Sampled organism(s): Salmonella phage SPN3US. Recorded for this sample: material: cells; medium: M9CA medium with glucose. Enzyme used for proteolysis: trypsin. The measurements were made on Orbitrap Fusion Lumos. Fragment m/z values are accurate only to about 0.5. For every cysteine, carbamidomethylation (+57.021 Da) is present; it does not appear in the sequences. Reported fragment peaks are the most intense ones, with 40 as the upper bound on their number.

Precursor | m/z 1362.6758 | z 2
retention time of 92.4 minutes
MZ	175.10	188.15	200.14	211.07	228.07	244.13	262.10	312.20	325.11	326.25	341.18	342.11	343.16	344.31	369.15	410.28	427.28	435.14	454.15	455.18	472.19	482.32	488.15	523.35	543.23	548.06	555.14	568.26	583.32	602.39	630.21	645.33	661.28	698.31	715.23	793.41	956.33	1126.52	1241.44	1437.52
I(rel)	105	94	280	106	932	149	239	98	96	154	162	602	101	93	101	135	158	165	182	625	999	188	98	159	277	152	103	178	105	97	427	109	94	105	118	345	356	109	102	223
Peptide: NLNIIM[Oxidation]GDDLATPVDAVYYSAPLDK - very high, 99%
Calculated mass: 2723.3364 Da; Error: +0.2 ppm; Explained intensity: 74%; Bond coverage: 14 of 24; Source protein: Phi92_gp047 (SPN3US_0092, G5DEI5); Protein positions: 136-160; Measured neutral mass: 2723.337 Da; Residues the ladder does not order: N1-L2, G7-T12, P13-V14, A16-V17, P22-L23, D24-K25
Peak identities:
262.10: y2+
472.19: y4+
543.23: y5+
630.21: y6+
793.41: y7+
956.33: y8+
1126.52: y10+
1241.44: y11+
1437.52: y13+
228.07: b2+
342.11: b3+
455.18: b4+
568.26: b5+
715.23: b6+
244.13: y2-H2O+
454.15: y4-H2O+
211.07: b2-NH3+
325.11: b3-NH3+
698.31: b6-NH3+
200.14: a2+
427.28: a4+